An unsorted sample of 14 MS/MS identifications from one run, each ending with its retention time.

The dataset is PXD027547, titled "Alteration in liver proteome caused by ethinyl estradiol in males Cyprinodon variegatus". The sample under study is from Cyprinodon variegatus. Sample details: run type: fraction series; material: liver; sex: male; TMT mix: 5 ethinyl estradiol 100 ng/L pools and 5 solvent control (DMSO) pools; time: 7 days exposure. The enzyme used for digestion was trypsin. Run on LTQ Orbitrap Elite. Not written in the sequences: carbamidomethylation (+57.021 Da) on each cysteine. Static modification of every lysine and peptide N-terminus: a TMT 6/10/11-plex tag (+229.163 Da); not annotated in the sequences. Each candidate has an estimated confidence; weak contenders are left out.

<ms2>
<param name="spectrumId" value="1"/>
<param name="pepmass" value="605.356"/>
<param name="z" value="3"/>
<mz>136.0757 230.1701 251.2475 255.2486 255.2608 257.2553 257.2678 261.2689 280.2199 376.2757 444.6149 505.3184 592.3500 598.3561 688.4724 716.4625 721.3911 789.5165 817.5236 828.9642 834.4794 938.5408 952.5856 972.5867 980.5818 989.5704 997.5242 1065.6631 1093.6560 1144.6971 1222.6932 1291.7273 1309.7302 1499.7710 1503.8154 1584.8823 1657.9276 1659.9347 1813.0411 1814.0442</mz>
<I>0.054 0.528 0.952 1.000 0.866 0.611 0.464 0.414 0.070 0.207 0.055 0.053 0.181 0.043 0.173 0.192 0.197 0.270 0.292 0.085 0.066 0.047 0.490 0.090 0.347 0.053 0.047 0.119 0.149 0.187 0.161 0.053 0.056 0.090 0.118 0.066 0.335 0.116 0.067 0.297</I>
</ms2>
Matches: {"KETYIESEK": "99%"}
Peak annotations:
* 376.2757 = y1
* 505.3184 = y2
* 592.3500 = y3
* 721.3911 = y4
* 834.4794 = y5
* 997.5242 = y6
* 716.4625 = b2
* 817.5236 = b3
* 980.5818 = b4
* 1093.6560 = b5
* 1222.6932 = b6
* 1309.7302 = b7
* 1291.7273 = b7-H2O
* 688.4724 = a2
* 789.5165 = a3
* 952.5856 = a4
* 1065.6631 = a5
* 1814.0442 = prec
* 136.0757 = Imm-Y
* 230.1701 = whole tag
Retention time: 73.6 min

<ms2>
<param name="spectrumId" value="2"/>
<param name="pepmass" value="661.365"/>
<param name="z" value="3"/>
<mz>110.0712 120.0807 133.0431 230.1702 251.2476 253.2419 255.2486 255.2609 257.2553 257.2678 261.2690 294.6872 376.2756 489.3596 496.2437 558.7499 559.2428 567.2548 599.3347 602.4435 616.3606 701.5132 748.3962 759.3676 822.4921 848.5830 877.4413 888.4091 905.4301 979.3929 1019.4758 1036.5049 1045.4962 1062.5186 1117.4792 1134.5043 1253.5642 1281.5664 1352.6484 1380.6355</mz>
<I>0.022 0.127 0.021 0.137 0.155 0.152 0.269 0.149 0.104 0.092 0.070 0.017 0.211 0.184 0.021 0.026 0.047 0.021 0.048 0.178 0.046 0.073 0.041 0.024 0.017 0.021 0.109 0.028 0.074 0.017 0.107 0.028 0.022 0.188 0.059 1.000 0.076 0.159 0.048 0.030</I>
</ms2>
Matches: {"RTECENDFVLIK": "99%"}
Peak annotations:
* 376.2756 = y1
* 489.3596 = y2
* 602.4435 = y3
* 701.5132 = y4
* 848.5830 = y5
* 616.3606 = b3
* 905.4301 = b5
* 1019.4758 = b6
* 1134.5043 = b7
* 1281.5664 = b8
* 1380.6355 = b9
* 599.3347 = b3-NH3
* 759.3676 = b4-NH3
* 888.4091 = b5-NH3
* 1117.4792 = b7-NH3
* 558.7499 = b7-H2O++
* 559.2428 = b7-NH3++
* 877.4413 = a5
* 1352.6484 = a9
* 120.0807 = Imm-F
* 133.0431 = Imm-C(cam)
* 230.1702 = whole tag
Retention time: 101.7 min

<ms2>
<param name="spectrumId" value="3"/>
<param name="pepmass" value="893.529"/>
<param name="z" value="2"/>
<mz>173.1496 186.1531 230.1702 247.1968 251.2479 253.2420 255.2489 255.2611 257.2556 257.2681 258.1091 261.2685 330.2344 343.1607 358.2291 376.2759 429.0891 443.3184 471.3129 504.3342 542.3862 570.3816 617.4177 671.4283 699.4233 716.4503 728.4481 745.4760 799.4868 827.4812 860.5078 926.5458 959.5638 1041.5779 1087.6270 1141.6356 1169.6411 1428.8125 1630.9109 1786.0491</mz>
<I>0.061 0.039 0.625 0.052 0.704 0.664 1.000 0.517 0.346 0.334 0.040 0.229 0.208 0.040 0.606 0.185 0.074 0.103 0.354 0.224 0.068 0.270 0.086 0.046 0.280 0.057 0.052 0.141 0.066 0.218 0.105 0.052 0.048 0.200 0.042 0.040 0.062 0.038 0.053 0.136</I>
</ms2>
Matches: {"QLVEQVDQIQK": "99%"}
Peak annotations:
* 376.2759 = y1
* 504.3342 = y2
* 617.4177 = y3
* 745.4760 = y4
* 860.5078 = y5
* 959.5638 = y6
* 1087.6270 = y7
* 1428.8125 = y10
* 358.2291 = b1
* 471.3129 = b2
* 570.3816 = b3
* 699.4233 = b4
* 827.4812 = b5
* 926.5458 = b6
* 1041.5779 = b7
* 1169.6411 = b8
* 728.4481 = y4-NH3
* 330.2344 = a1
* 443.3184 = a2
* 542.3862 = a3
* 671.4283 = a4
* 799.4868 = a5
* 1141.6356 = a8
* 1786.0491 = prec
* 343.1607 = internal QVD
* 230.1702 = whole tag
Retention time: 108.4 min

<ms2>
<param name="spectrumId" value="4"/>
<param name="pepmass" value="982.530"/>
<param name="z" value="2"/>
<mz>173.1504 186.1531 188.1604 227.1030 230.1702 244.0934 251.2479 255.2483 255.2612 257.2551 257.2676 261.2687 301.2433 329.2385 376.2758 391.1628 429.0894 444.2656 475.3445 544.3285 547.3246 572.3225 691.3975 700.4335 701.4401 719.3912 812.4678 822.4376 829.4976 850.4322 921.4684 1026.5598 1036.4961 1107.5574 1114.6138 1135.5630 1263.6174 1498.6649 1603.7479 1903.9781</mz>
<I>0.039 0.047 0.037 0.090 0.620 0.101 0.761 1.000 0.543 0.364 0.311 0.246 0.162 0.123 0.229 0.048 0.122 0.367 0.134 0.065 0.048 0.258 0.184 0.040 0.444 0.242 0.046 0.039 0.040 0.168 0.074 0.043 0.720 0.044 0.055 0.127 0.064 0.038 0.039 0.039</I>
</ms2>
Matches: {"VDQFMADVQPEVK": "99%"}
Peak annotations:
* 376.2758 = y1
* 475.3445 = y2
* 701.4401 = y4
* 829.4976 = y5
* 329.2385 = b1
* 444.2656 = b2
* 572.3225 = b3
* 719.3912 = b4
* 850.4322 = b5
* 921.4684 = b6
* 1036.4961 = b7
* 1135.5630 = b8
* 1263.6174 = b9
* 812.4678 = y5-NH3
* 1026.5598 = y7-NH3
* 301.2433 = a1
* 544.3285 = a3
* 691.3975 = a4
* 822.4376 = a5
* 227.1030 = internal PE
* 244.0934 = internal DQ
* 391.1628 = internal DQF
* 230.1702 = whole tag
Retention time: 139.9 min

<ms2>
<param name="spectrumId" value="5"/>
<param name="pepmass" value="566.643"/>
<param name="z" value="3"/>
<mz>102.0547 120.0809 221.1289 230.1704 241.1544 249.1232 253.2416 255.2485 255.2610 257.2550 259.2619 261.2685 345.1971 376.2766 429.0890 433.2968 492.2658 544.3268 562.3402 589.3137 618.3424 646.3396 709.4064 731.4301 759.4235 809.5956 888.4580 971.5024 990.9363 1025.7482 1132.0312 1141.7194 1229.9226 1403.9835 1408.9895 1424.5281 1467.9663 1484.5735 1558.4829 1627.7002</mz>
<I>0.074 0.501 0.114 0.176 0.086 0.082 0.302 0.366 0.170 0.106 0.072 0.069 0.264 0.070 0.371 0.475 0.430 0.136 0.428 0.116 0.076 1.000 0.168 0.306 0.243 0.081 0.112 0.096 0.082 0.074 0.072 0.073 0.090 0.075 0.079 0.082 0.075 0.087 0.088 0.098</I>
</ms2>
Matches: {"DFPGIETFEGK": "99%"}
Peak annotations:
* 376.2766 = y1
* 433.2968 = y2
* 562.3402 = y3
* 709.4064 = y4
* 345.1971 = b1
* 492.2658 = b2
* 589.3137 = b3
* 646.3396 = b4
* 759.4235 = b5
* 888.4580 = b6
* 544.3268 = y3-H2O
* 971.5024 = b7-H2O
* 618.3424 = a4
* 731.4301 = a5
* 221.1289 = internal TF-CO
* 249.1232 = internal TF
* 102.0547 = Imm-E
* 120.0809 = Imm-F
* 230.1704 = whole tag
Retention time: 140.4 min

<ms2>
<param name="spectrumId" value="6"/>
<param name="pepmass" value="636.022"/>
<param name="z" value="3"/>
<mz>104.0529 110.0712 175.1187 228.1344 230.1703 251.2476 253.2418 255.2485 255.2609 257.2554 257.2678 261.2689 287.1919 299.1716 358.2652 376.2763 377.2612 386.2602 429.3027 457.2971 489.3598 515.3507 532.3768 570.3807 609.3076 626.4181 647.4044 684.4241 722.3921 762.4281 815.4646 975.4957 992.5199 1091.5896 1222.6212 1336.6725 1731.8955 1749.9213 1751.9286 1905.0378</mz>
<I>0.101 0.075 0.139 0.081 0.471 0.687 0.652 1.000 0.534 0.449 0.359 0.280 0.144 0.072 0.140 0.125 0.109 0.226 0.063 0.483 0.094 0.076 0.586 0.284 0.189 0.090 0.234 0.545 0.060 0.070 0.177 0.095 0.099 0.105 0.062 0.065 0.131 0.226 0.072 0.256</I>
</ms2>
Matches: {"GVAINMVTEDDKR": "99%"}
Peak annotations:
* 175.1187 = y1
* 532.3768 = y2
* 647.4044 = y3
* 762.4281 = y4
* 992.5199 = y6
* 1091.5896 = y7
* 1222.6212 = y8
* 1336.6725 = y9
* 287.1919 = b1
* 386.2602 = b2
* 457.2971 = b3
* 570.3807 = b4
* 684.4241 = b5
* 815.4646 = b6
* 515.3507 = y2-NH3
* 975.4957 = y6-NH3
* 358.2652 = a2
* 429.3027 = a3
* 299.1716 = internal AIN
* 104.0529 = Imm-M
* 230.1703 = whole tag
Retention time: 92.8 min

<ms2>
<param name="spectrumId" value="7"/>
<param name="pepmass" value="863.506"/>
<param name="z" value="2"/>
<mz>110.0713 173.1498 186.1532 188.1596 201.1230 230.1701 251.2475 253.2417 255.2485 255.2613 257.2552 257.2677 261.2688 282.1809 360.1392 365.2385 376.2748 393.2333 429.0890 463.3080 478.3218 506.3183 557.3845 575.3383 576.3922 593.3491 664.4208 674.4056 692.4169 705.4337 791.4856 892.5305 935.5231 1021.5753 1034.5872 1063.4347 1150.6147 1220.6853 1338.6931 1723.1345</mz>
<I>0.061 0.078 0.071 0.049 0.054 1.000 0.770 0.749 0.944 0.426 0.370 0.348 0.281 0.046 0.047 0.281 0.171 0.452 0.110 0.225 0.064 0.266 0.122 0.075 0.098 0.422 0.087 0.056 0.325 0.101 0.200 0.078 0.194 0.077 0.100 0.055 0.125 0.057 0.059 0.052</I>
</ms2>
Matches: {"YLSVVTEEISK": "99%"}
Peak annotations:
* 376.2748 = y1
* 463.3080 = y2
* 576.3922 = y3
* 705.4337 = y4
* 935.5231 = y6
* 1034.5872 = y7
* 1220.6853 = y9
* 393.2333 = b1
* 506.3183 = b2
* 593.3491 = b3
* 692.4169 = b4
* 791.4856 = b5
* 892.5305 = b6
* 1021.5753 = b7
* 1150.6147 = b8
* 575.3383 = b3-H2O
* 674.4056 = b4-H2O
* 365.2385 = a1
* 478.3218 = a2
* 664.4208 = a4
* 360.1392 = internal TEE
* 230.1701 = whole tag
Retention time: 139.8 min

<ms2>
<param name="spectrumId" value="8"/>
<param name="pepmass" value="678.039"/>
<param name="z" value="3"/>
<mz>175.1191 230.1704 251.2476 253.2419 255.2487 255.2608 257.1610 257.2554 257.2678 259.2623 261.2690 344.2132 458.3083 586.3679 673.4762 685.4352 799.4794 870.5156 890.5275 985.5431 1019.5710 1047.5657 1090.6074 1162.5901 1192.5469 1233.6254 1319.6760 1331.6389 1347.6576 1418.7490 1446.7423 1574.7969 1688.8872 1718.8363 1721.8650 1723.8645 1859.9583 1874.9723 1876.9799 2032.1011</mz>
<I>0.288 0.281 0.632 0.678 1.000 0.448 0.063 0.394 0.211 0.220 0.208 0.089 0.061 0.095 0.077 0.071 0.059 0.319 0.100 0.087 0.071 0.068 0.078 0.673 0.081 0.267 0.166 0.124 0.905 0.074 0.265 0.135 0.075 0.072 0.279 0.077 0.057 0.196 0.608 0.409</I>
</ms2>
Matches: {"NKGCEDANVQLAVR": "99%"}
Peak annotations:
* 175.1191 = y1
* 458.3083 = y4
* 586.3679 = y5
* 685.4352 = y6
* 799.4794 = y7
* 870.5156 = y8
* 985.5431 = y9
* 1331.6389 = y12
* 1688.8872 = y13
* 344.2132 = b1
* 1047.5657 = b5
* 1162.5901 = b6
* 1233.6254 = b7
* 1446.7423 = b9
* 1574.7969 = b10
* 257.1610 = y2-NH3
* 673.4762 = a2
* 1019.5710 = a5
* 1418.7490 = a9
* 2032.1011 = prec
* 230.1704 = whole tag
Retention time: 72.8 min

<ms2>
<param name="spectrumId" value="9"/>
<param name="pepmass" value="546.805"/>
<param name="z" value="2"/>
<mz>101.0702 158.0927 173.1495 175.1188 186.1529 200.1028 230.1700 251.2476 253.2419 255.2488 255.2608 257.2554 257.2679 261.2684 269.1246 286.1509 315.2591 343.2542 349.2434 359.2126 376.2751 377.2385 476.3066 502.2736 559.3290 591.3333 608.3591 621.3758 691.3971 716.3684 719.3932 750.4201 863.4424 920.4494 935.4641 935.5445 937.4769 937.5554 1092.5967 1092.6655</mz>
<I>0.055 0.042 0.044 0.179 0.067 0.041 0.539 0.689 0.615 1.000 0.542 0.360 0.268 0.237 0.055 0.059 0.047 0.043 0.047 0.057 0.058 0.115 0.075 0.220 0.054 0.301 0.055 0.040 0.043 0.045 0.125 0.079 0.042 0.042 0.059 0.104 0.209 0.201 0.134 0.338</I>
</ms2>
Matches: {"FVDQAQR": "99%"}
Peak annotations:
* 175.1188 = y1
* 502.2736 = y4
* 716.3684 = y6
* 377.2385 = b1
* 476.3066 = b2
* 591.3333 = b3
* 719.3932 = b4
* 158.0927 = y1-NH3
* 286.1509 = y2-NH3
* 349.2434 = a1
* 691.3971 = a4
* 1092.5967 = prec
* 101.0702 = Imm-Q
* 230.1700 = whole tag
Retention time: 61.7 min

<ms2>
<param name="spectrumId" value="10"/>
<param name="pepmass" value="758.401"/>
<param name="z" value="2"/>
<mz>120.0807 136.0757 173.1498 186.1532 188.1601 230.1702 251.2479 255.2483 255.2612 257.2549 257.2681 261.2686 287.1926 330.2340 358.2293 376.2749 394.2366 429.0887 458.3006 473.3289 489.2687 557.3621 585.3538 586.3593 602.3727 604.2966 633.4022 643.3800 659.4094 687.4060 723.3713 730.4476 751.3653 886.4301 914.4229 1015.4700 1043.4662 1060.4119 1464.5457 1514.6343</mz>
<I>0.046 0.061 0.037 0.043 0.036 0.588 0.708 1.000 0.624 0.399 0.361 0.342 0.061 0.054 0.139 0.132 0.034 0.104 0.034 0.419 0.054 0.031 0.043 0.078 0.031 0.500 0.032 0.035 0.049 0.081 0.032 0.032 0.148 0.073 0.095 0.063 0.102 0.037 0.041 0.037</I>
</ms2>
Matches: {"GAMDFYEPK": "99%"}
Peak annotations:
* 376.2749 = y1
* 473.3289 = y2
* 602.3727 = y3
* 287.1926 = b1
* 358.2293 = b2
* 489.2687 = b3
* 604.2966 = b4
* 751.3653 = b5
* 914.4229 = b6
* 1043.4662 = b7
* 330.2340 = a2
* 723.3713 = a5
* 886.4301 = a6
* 1015.4700 = a7
* 120.0807 = Imm-F
* 136.0757 = Imm-Y
* 230.1702 = whole tag
Retention time: 110.6 min

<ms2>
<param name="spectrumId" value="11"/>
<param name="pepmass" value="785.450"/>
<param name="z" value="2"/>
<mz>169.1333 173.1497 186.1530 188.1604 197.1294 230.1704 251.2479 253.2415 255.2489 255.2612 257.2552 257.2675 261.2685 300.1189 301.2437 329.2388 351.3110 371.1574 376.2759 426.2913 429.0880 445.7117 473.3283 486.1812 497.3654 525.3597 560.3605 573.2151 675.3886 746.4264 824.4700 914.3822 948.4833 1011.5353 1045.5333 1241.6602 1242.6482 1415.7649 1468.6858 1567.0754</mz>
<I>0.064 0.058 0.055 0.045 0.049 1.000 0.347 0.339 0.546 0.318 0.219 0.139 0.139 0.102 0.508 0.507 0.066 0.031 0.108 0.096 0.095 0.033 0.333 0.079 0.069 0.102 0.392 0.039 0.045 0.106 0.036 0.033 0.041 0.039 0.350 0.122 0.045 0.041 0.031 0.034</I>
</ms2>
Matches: {"VPVPSDADSPK": "99%"}
Peak annotations:
* 376.2759 = y1
* 473.3283 = y2
* 560.3605 = y3
* 675.3886 = y4
* 746.4264 = y5
* 948.4833 = y7
* 1045.5333 = y8
* 1241.6602 = y10
* 329.2388 = b1
* 426.2913 = b2
* 525.3597 = b3
* 824.4700 = b6
* 301.2437 = a1
* 497.3654 = a3
* 169.1333 = internal PV-CO
* 197.1294 = internal PV
* 300.1189 = internal PSD
* 371.1574 = internal PSDA
* 486.1812 = internal PSDAD
* 573.2151 = internal PSDADS
* 230.1704 = whole tag
Retention time: 90.7 min

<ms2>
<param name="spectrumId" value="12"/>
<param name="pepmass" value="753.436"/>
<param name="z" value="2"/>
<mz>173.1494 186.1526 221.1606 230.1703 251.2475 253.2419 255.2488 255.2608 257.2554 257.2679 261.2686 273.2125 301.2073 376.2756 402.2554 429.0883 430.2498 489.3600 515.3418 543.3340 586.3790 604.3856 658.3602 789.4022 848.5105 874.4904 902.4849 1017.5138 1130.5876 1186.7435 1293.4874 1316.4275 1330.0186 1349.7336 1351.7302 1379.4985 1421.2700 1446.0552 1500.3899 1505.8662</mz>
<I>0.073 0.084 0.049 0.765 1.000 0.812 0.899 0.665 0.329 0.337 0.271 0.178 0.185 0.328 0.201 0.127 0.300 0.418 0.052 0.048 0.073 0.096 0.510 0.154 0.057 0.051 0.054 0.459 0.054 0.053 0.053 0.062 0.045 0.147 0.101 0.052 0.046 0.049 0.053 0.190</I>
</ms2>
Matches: {"AEIDMLDIK": "99%"}
Peak annotations:
* 376.2756 = y1
* 489.3600 = y2
* 604.3856 = y3
* 848.5105 = y5
* 301.2073 = b1
* 430.2498 = b2
* 543.3340 = b3
* 658.3602 = b4
* 789.4022 = b5
* 902.4849 = b6
* 1017.5138 = b7
* 1130.5876 = b8
* 586.3790 = y3-H2O
* 273.2125 = a1
* 402.2554 = a2
* 515.3418 = a3
* 874.4904 = a6
* 1505.8662 = prec
* 230.1703 = whole tag
Retention time: 137.2 min

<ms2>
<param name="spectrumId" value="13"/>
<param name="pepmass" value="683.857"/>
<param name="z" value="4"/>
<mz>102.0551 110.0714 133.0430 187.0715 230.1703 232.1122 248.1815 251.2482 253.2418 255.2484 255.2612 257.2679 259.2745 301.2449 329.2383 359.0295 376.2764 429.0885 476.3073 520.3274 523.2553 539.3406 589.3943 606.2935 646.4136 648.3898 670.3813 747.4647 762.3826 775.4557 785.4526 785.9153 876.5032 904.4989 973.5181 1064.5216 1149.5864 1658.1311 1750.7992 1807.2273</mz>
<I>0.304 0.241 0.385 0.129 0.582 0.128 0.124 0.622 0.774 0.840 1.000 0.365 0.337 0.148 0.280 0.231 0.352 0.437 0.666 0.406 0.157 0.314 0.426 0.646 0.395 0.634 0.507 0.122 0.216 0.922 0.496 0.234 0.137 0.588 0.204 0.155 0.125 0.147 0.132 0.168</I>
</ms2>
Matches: {"VFIGEECVGGGSDVQALHQSGK": "99%"}
Peak annotations:
* 376.2764 = y1
* 520.3274 = y3
* 648.3898 = y4
* 785.4526 = y5
* 329.2383 = b1
* 476.3073 = b2
* 589.3943 = b3
* 646.4136 = b4
* 775.4557 = b5
* 904.4989 = b6
* 1064.5216 = b7
* 301.2449 = a1
* 747.4647 = a5
* 876.5032 = a6
* 102.0551 = Imm-E
* 110.0714 = Imm-H
* 133.0430 = Imm-C(cam)
* 230.1703 = whole tag
Retention time: 111.3 min

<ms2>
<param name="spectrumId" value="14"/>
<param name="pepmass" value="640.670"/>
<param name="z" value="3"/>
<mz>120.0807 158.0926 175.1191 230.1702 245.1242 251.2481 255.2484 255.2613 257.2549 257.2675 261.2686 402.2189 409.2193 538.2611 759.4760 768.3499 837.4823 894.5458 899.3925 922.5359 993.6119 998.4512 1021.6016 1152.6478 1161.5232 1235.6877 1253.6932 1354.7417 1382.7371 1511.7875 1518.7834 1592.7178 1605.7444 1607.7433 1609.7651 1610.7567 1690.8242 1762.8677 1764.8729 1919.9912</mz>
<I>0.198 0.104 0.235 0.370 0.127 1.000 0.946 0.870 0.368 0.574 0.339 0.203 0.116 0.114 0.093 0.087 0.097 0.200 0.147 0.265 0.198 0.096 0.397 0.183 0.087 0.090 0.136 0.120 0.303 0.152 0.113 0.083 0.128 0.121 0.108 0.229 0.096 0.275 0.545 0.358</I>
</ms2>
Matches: {"GDKYVMTEEFSR": "99%"}
Peak annotations:
* 175.1191 = y1
* 409.2193 = y3
* 538.2611 = y4
* 768.3499 = y6
* 899.3925 = y7
* 998.4512 = y8
* 1161.5232 = y9
* 1518.7834 = y10
* 402.2189 = b2
* 759.4760 = b3
* 922.5359 = b4
* 1021.6016 = b5
* 1152.6478 = b6
* 1253.6932 = b7
* 1382.7371 = b8
* 1511.7875 = b9
* 158.0926 = y1-NH3
* 245.1242 = y2-NH3
* 1235.6877 = b7-H2O
* 894.5458 = a4
* 993.6119 = a5
* 1354.7417 = a8
* 1919.9912 = prec
* 120.0807 = Imm-F
* 230.1702 = whole tag
Retention time: 95.5 min